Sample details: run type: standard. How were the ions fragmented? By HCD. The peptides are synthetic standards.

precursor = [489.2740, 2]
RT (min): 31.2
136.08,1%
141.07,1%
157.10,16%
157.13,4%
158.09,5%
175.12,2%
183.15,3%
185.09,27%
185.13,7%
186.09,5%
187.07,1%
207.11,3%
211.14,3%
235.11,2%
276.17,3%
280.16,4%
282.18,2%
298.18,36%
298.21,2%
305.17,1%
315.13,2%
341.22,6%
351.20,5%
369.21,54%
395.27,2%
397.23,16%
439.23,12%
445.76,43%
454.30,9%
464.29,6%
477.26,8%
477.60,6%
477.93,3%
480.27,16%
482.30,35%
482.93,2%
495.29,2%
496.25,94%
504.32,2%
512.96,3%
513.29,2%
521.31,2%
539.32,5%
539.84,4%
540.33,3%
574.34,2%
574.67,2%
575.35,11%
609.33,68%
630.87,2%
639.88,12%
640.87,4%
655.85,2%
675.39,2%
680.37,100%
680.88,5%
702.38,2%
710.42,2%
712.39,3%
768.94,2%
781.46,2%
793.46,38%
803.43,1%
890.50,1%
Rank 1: SPIALGYTR 99%
Modifications: none
Calculated monoisotopic mass: 976.5342 Da
Mass error: -0.7 ppm
Explained intensity: 87%
Bond coverage: 8 of 8
Assignments: 136.08 [imm(Y)], 157.10 [a(2)], 157.13 [internal IA-CO], 158.09 [y(1)-NH3], 175.12 [y(1)], 183.15 [internal PI-CO], 185.09 [b(2)], 185.13 [internal IA], 211.14 [internal PI], 276.17 [y(2)], 280.16 [b(3)-H2O], 282.18 [internal PIA], 298.18 [b(3)], 298.21 [internal IAL], 305.17 [y(5)++], 341.22 [a(4)], 351.20 [b(4)-H2O], 369.21 [b(4)], 395.27 [internal PIAL], 397.23 [y(7)++], 439.23 [y(3)], 445.76 [y(8)++], 454.30 [a(5)], 464.29 [b(5)-H2O], 480.27 [p-H2O++], 482.30 [b(5)], 496.25 [y(4)], 521.31 [b(6)-H2O], 539.32 [b(6)], 609.33 [y(5)], 680.37 [y(6)], 702.38 [b(7)], 793.46 [y(7)], 803.43 [b(8)], 890.50 [y(8)]